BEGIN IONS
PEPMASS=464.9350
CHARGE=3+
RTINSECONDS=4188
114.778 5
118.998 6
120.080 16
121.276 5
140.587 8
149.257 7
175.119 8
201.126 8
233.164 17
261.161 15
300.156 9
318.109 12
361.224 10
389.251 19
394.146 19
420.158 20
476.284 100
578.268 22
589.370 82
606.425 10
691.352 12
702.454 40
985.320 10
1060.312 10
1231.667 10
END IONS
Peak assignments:
175.119	y1
389.251	y3
476.284	y4
589.370	y5
702.454	y6
261.161	b2
578.268	b5
691.352	b6
233.164	a2
201.126	int(LS)
300.156	int(DAI)
394.146	int(FMD)
120.080	imm F
Proposed peptide: IFMDAILLSLTR, 99%
Mods: none
Mass error: -1.1 ppm
Share of listed intensity explained: 77%
Bond coverage: 7 of 11
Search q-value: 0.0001
Protein's organism: Homo sapiens

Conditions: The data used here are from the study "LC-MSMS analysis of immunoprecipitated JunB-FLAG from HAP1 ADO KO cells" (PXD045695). Sample species: Homo sapiens. Recorded for this sample: strain: HAP1; material: cells; genotype: ADO knockout, transfected with JUNB-FLAG plasmid; health: chronic myelogenous leukemia derived cell line; treatment: non-targeting control siRNA; dose: 25 nM siRNA; medium: IMDM; extract: JUNB-FLAG immunoprecipitation (Flag-Trap), Arg-C digest. Fragmentation: HCD; instrument: Orbitrap Eclipse.